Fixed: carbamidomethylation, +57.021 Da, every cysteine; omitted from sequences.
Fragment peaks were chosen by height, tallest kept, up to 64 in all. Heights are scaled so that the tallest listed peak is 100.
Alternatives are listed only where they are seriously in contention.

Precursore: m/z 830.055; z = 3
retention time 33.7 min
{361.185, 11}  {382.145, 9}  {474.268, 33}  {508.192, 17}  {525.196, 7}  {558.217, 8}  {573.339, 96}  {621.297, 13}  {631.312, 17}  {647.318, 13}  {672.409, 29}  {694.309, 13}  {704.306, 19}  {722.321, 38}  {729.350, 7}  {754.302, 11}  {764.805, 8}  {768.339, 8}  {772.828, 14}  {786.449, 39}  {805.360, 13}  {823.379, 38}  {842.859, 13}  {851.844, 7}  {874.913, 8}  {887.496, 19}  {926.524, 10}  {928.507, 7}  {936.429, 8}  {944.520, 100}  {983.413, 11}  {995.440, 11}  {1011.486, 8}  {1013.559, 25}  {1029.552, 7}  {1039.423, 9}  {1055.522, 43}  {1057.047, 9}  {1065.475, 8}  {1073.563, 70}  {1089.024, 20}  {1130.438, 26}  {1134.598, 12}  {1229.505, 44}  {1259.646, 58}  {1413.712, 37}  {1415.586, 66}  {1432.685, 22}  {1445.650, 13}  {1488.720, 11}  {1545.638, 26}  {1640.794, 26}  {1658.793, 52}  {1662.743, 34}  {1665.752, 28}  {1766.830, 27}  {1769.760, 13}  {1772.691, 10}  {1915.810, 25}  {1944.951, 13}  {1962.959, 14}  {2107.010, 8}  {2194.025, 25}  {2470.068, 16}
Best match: YMSSGPVTCM[Oxidation]VWEGTNVVLEGR (almost certain, 99%)
PTMs: oxidation on M10 | Calculated mass: 2487.1233 Da | Source protein: Nucleoside diphosphate kinase (AM587_10009963, W2IY18) | Position in protein: 66-87 | Species: Phytophthora nicotianae | Stretches of unproven order: Y1-M2, S4-G5, P6-V7, T8-M10, E20-R22
Ion assignments:
361.185 y(3)
474.268 y(4)
573.339 y(5)
672.409 y(6)
786.449 y(7)
887.496 y(8)
944.520 y(9)
1073.563 y(10)
1259.646 y(11)
1766.830 y(15)
1962.959 y(17)
2107.010 y(19)
2194.025 y(20)
382.145 b(3)
722.321 b(7)
1130.438 b(10)
1229.505 b(11)
1415.586 b(12)
1915.810 b(17)
1488.720 y(13)-NH3
874.913 y(15)-H2O²⁺
1944.951 y(17)-H2O
508.192 b(5)-H2O
704.306 b(7)-H2O
805.360 b(8)-H2O

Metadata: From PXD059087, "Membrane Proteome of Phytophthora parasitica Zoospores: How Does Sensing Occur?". The sample material stems from Phytophthora nicotianae. Recorded for this sample: material: zoospore flagella membrane fraction; time: zoospore stage; medium: V8 liquid medium, then 2% water agar for 7 days, zoospores released in water; extract: membrane-enriched (Mem-PER), SDS-PAGE gel band in-gel tryptic digest. Enzyme used for proteolysis: trypsin. Recorded on timsTOF Pro.